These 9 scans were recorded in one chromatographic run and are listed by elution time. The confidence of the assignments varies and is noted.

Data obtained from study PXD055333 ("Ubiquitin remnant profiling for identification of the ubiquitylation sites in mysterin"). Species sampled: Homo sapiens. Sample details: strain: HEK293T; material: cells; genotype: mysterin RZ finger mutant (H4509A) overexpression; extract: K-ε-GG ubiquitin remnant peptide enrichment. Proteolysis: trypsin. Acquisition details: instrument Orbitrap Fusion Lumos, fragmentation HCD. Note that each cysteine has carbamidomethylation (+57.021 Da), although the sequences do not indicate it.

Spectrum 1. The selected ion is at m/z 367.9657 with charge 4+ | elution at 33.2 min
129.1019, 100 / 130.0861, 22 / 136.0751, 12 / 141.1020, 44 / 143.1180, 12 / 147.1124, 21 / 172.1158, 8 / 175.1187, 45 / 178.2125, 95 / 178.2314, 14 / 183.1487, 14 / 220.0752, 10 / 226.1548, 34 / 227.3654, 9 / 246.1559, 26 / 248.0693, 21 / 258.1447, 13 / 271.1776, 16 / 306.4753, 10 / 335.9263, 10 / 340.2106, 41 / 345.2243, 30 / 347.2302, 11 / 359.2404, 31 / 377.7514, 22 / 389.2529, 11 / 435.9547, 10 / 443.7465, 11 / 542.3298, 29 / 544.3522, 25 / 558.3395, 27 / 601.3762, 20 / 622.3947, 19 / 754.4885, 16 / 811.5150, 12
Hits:
1) SCK(gg)PKPIGKLAR - 60%
2) SCKPK(gg)PIGKLAR - 35%
Organism: Homo sapiens
Measured neutral mass: 1467.834 Da
Fragment assignments, taking the likeliest candidate: y1+ = 175.1187; a2+ = 220.0752; y2+ = 246.1559; b2+ = 248.0693; y3+ = 359.2404; y7++ = 377.7514; y5+ = 544.3522; y7+ = 754.4885

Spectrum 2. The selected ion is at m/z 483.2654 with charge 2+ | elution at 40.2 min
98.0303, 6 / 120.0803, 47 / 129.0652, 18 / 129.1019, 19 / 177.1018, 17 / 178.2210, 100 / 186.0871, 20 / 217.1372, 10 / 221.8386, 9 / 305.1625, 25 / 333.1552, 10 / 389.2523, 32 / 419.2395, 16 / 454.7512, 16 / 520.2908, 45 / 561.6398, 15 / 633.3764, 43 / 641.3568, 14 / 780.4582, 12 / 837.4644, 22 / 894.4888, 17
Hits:
1) AGGFLMK(gg)K - 90%
2) AGGFLMKK(gg) - 5%
Bond coverage: 6 of 7
Organism: Homo sapiens
Measured neutral mass: 964.516 Da
Fragment assignments, taking the likeliest candidate: imm F = 120.0803; b2+ = 129.0652; y1-H2O+ = 129.1019; b3+ = 186.0871; a4+ = 305.1625; b4+ = 333.1552; y2+ = 389.2523; y6++ = 419.2395; y3+ = 520.2908; y4+ = 633.3764; y6+ = 837.4644; y7+ = 894.4888

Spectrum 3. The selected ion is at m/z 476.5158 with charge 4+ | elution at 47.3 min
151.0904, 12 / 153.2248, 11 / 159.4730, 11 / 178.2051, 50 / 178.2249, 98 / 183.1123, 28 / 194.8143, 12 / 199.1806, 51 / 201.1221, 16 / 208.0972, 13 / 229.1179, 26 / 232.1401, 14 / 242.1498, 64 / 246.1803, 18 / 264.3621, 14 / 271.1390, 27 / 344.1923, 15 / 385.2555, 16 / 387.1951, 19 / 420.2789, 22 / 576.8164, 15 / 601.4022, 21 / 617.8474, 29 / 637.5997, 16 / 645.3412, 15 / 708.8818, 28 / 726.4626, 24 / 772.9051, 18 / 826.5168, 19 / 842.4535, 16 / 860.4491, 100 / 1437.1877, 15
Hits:
1) LQVEQAPHSSPGAK(gg)LVK - 90%
Bond coverage: 5 of 16
Organism: Homo sapiens
Measured neutral mass: 1902.034 Da
Fragment assignments: b2+ = 242.1498; y2+ = 246.1803; y4+ = 601.4022; y11++ = 617.8474; y13-NH3++ = 708.8818; y7+ = 826.5168

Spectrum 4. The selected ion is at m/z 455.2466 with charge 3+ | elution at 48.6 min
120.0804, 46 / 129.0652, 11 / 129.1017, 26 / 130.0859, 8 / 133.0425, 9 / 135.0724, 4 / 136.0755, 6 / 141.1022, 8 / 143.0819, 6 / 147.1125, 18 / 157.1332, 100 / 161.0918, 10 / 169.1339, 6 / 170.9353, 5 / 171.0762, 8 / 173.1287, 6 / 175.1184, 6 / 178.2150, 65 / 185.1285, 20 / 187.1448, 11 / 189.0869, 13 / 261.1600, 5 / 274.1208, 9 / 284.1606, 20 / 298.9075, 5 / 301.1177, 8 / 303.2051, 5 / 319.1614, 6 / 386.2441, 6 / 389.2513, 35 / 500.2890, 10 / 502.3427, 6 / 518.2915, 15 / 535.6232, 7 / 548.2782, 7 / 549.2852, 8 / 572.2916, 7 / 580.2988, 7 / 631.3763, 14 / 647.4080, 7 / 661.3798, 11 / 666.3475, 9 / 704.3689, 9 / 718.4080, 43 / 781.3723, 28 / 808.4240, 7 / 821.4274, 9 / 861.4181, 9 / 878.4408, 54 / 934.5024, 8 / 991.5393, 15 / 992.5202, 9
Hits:
1) AISTICSLEK(gg)K - 99%
Bond coverage: 7 of 10
Organism: Homo sapiens
Measured neutral mass: 1362.718 Da
Fragment assignments: y1-H2O+ = 129.1017; y1-NH3+ = 130.0859; imm C(cam) = 133.0425; y1+ = 147.1125; a2+ = 157.1332; int ST-CO = 161.0918; int ST-H2O = 171.0762; b2+ = 185.1285; int ST = 189.0869; int IC = 274.1208; y2+ = 389.2513; y3+ = 518.2915; y4+ = 631.3763; y5+ = 718.4080; y6-NH3+ = 861.4181; y6+ = 878.4408

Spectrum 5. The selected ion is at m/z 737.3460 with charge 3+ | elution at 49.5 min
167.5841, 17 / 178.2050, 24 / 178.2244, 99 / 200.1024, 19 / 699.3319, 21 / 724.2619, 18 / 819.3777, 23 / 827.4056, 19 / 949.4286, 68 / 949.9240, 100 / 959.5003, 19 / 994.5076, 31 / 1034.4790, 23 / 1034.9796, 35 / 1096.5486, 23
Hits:
1) AAGIDEQENWHEGK(gg)ENIR - 90%
Bond coverage: 6 of 17
Organism: Homo sapiens
Measured neutral mass: 2209.016 Da
Fragment assignments: b3+ = 200.1024; y12++ = 827.4056; y14++ = 949.4286; y14++ iso1 = 949.9240; y7+ = 959.5003; y16++ = 1034.4790; y16++ iso1 = 1034.9796; y8+ = 1096.5486

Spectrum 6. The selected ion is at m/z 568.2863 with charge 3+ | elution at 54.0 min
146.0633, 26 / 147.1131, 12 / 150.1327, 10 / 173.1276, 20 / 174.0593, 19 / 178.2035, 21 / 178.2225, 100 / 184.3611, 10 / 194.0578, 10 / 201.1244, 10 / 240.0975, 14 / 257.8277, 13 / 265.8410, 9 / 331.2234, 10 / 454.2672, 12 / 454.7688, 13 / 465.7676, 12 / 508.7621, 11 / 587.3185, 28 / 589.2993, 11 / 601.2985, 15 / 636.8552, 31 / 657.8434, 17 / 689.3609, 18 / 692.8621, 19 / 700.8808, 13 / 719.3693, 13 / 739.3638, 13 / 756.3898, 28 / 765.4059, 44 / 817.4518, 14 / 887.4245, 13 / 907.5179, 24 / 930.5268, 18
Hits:
1) (ac)-MEQVNELKEK(gg)GNK - 70%
2) (ac)-MEQVNELKEKGNK(gg) - 25%
Organism: Homo sapiens
Measured neutral mass: 1701.837 Da
Fragment assignments, taking the likeliest candidate: a1+ = 146.0633; y1+ = 147.1131; b1+ = 174.0593; y7++ = 465.7676; y9++ = 587.3185; y10++ = 636.8552; y5+ = 689.3609; y11++ = 700.8808; y12-H2O++ = 756.3898; y12++ = 765.4059; y6+ = 817.4518; y7+ = 930.5268

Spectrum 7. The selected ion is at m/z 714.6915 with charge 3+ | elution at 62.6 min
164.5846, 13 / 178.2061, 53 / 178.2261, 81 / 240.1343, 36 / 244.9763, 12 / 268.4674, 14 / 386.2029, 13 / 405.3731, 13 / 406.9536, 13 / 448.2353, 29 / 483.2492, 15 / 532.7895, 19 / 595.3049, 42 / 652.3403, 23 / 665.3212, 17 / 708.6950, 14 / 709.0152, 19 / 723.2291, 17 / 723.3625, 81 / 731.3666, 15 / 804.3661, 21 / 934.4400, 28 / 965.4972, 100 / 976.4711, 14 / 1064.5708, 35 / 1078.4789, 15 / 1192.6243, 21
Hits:
1) EKQCYLQQVK(gg)QFCIR - 99%
Bond coverage: 7 of 14
Organism: Homo sapiens
Measured neutral mass: 2141.053 Da
Fragment assignments: b2-H2O+ = 240.1343; b3+ = 386.2029; y3+ = 448.2353; y6++ = 483.2492; y7++ = 532.7895; y4+ = 595.3049; y9-NH3++ = 652.3403; parent-H2O+++ = 708.6950; parent-NH3+++ = 709.0152; y5+ = 723.3625; b6-H2O+ = 804.3661; y13-NH3++ = 934.4400; y6+ = 965.4972; y7+ = 1064.5708; y8+ = 1192.6243

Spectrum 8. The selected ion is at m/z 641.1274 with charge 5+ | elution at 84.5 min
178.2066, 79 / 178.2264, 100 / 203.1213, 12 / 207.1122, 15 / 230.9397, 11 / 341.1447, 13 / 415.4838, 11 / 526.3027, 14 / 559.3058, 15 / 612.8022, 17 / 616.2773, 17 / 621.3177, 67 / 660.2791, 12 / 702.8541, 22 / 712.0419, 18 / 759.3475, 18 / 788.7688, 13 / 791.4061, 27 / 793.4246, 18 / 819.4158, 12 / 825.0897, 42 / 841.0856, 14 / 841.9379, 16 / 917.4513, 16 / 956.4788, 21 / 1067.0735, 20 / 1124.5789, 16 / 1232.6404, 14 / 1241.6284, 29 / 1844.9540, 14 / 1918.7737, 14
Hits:
1) VMAAENIPENPLK(gg)YLYPNIDKDHAFGK - 90%
Bond coverage: 7 of 26
Organism: Homo sapiens
Measured neutral mass: 3200.601 Da
Fragment assignments: a2+ = 203.1213; int PEN = 341.1447; y5+ = 559.3058; y11-NH3++ = 612.8022; b6+ = 616.2773; y11++ = 621.3177; y12++ = 702.8541; int PENPLK(gg) = 793.4246; y20+++ = 825.0897; y8+ = 917.4513; y17++ = 1067.0735; y11+ = 1241.6284

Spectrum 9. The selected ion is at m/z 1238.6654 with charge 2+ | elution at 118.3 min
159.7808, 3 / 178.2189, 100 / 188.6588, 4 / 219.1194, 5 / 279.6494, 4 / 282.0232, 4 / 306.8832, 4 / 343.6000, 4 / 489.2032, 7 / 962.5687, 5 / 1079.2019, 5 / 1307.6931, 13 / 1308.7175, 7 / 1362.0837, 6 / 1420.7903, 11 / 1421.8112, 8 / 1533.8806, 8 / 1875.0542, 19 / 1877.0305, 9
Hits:
1) VMEELPLMLLSEFSLVDK(gg)LR - 90%
Bond coverage: 5 of 19
Organism: Homo sapiens
Measured neutral mass: 2475.316 Da
Fragment assignments: b4+ = 489.2032; y10+ = 1307.6931; y11+ = 1420.7903; y12+ = 1533.8806; y15+ = 1875.0542